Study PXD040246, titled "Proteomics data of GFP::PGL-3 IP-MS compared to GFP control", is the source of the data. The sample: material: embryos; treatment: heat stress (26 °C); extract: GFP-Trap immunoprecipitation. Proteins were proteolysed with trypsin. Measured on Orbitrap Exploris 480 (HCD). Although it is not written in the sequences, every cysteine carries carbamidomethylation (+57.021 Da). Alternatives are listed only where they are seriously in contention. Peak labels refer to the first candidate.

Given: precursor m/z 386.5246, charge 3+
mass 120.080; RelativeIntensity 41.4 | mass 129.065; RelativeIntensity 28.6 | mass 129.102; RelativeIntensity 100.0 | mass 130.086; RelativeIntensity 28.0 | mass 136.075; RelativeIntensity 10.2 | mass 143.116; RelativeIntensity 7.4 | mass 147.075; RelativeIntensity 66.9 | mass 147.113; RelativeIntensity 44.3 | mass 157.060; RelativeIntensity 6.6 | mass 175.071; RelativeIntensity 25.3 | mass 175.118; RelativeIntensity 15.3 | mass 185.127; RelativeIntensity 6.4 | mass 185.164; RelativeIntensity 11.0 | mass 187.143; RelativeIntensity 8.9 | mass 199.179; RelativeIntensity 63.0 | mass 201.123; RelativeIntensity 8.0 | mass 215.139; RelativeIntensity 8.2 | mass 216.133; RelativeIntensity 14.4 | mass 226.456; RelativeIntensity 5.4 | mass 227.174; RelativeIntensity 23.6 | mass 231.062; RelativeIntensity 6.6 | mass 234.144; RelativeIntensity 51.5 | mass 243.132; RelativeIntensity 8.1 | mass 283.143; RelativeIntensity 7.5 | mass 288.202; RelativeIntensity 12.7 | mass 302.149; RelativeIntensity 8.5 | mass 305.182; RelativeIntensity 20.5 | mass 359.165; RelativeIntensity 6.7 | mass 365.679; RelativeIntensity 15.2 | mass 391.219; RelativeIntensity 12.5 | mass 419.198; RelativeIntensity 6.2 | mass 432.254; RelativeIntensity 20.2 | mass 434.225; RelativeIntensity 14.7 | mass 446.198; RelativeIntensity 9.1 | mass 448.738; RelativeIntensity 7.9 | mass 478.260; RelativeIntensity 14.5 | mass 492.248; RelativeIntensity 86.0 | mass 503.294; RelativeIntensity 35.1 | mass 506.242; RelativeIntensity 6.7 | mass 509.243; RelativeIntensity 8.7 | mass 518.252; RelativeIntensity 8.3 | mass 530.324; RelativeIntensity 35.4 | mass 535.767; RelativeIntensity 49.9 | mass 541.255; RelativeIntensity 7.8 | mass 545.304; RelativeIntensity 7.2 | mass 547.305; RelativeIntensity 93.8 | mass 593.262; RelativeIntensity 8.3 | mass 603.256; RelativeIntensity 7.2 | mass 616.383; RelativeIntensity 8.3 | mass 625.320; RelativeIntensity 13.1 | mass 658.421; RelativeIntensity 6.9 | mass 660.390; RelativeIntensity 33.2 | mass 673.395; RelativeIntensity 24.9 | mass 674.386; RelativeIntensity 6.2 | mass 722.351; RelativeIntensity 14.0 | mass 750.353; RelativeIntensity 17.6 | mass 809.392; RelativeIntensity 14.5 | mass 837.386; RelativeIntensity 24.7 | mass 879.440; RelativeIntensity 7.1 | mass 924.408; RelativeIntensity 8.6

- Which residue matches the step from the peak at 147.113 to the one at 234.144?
  The spacing comes out at 87.031. That corresponds to serine (S), residue mass 87.032.

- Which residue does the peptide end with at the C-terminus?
  That is lysine (K).

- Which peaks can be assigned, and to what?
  {"y1 +K": 147.113, "y2 +S": 234.144, "y4 +PF": 478.260, "y5 +F": 625.320, "y6^2 +R": 391.219, "y7^2 +D": 448.738, "y8^2 +S": 492.248, "y9^2 +S": 535.767, "b2 +SS": 175.071, "b8": 924.408, "y1-H2O": 129.102, "y1-NH3": 130.086, "y2-H2O": 216.133, "y7-NH3": 879.440, "b2-H2O": 157.060, "a2": 147.075, "internal SDR": 359.165, "internal DRF": 419.198, "internal SSDR": 446.198, "imm F": 120.080}

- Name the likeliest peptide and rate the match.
  SSSDRFPFSK
Certainty: 99%

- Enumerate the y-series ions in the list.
  y1, y2, y4, y5, y6, y7, y8 and y9.